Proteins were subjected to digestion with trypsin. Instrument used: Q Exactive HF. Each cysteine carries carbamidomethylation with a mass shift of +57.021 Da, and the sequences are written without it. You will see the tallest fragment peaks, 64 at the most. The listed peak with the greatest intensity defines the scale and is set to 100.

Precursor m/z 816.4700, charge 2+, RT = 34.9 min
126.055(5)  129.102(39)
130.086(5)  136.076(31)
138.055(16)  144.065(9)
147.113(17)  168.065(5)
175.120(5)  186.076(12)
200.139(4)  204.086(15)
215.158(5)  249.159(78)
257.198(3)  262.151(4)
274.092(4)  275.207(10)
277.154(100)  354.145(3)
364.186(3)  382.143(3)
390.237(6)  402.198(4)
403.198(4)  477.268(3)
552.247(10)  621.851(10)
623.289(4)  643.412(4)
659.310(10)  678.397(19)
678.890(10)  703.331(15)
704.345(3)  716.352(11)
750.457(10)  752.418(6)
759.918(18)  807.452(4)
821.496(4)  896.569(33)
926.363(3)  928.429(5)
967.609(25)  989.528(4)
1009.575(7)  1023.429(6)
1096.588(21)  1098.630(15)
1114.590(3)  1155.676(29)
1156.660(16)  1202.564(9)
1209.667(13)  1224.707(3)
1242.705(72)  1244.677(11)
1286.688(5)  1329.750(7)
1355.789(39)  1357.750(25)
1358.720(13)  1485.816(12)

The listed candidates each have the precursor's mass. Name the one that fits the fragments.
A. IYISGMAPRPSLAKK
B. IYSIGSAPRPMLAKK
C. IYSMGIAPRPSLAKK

Select A (IYISGMAPRPSLAKK).

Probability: 0.99
Matched peaks: y1+ = 147.113 | y2+ = 275.207 | y6+ = 643.412 | y8+ = 896.569 | y9+ = 967.609 | y10+ = 1098.630 | y11+ = 1155.676 | y12+ = 1242.705 | y12++ = 621.851 | y13+ = 1355.789 | y13++ = 678.397 | y14++ = 759.918 | b2+ = 277.154 | b3+ = 390.237 | b4+ = 477.268 | b9+ = 989.528 | b12+ = 1286.688 | b13+ = 1357.750 | b14+ = 1485.816 | y1-H2O+ = 129.102 | y1-NH3+ = 130.086 | y2-H2O+ = 257.198 | y12-H2O+ = 1224.707 | a2+ = 249.159 | p-H2O++ = 807.452 | int AK = 200.139 | int YIS = 364.186 | imm(Y) = 136.076